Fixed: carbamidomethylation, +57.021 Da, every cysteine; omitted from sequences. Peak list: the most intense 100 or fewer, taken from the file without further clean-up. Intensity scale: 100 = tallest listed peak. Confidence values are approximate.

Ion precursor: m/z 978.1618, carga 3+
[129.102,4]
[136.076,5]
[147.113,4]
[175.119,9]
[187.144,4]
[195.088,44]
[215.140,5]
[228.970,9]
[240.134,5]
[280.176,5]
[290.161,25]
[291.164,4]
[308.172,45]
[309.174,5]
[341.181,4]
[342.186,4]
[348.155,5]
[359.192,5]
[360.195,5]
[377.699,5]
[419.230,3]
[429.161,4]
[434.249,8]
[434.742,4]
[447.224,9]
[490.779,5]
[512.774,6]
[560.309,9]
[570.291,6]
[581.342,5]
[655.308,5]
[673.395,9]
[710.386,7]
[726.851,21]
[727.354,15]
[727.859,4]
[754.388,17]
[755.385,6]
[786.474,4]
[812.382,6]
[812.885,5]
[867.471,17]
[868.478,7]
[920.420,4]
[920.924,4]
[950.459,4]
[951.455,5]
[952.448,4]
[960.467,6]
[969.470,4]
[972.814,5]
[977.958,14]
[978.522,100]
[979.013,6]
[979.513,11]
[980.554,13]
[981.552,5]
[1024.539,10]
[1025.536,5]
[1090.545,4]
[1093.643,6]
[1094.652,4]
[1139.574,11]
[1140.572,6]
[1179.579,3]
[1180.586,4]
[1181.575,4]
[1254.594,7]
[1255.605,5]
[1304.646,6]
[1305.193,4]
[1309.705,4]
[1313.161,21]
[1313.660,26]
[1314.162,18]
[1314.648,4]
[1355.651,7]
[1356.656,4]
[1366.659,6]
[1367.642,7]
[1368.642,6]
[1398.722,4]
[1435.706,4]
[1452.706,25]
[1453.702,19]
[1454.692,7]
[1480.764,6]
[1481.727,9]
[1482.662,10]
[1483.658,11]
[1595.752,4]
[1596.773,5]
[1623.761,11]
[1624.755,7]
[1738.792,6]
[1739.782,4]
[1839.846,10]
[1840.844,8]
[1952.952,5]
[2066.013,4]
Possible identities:
* HGIPSYVILLTDGNPTDDTNVETYK[Methyl]R (good, 85%)
PTMs: methylation on K25
Molecular formula: C129H202N34O44
Calculated mass: 2931.4614 Da
Precursor error: +0.7 ppm
Matched intensity: 66%
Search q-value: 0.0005
Ion assignments:
175.119 → y_1 +R
581.342 → y_4 +TYK[Methyl]
710.386 → y_5 +E
1024.539 → y_8 +TNV
512.774 → y_8^2
1139.574 → y_9 +D
570.291 → y_9^2
1254.594 → y_10 +D
1355.651 → y_11 +T
1452.706 → y_12 +P
726.851 → y_12^2
1623.761 → y_14 +GN
812.382 → y_14^2
1738.792 → y_15 +D
1839.846 → y_16 +T
920.420 → y_16^2
1952.952 → y_17 +L
2066.013 → y_18 +L
1313.161 → y_23^2
195.088 → b_2 +HG
308.172 → b_3 +I
655.308 → b_6 +PSY
754.388 → b_7 +V
377.699 → b_7^2
867.471 → b_8 +I
980.554 → b_9 +L
490.779 → b_9^2
1093.643 → b_10 +L
1309.705 → b_12 +TD
1480.764 → b_14 +GN
1304.646 → y_23-17^2
290.161 → b_3-18
280.176 → a_3
187.144 → internal-LT-28
215.140 → internal-LT
348.155 → internal-PSY
429.161 → internal-PTDD
447.224 → internal-PSYV
560.309 → internal-PSYVI
673.395 → internal-PSYVIL
136.076 → immonium Y
291.164 → b_3-18 13C
309.174 → b_3 13C
727.354 → y_12^2 13C
727.859 → y_12^2 13C2
755.385 → b_7 13C
812.885 → y_14^2 13C
868.478 → b_8 13C
920.924 → y_16^2 13C
981.552 → b_9 13C
1025.536 → y_8 13C
1094.652 → b_10 13C
1140.572 → y_9 13C
1255.605 → y_10 13C
1313.660 → y_23^2 13C
1314.162 → y_23^2 13C2
1356.656 → y_11 13C
1453.702 → y_12 13C
1624.755 → y_14 13C
1739.782 → y_15 13C
1840.844 → y_16 13C

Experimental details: Sample details: organism: Metallosphaera javensis; material: whole cells; treatment: none (host monoculture). The protease here was trypsin. The instrument was Orbitrap Exploris 480, and the fragmentation method was HCD.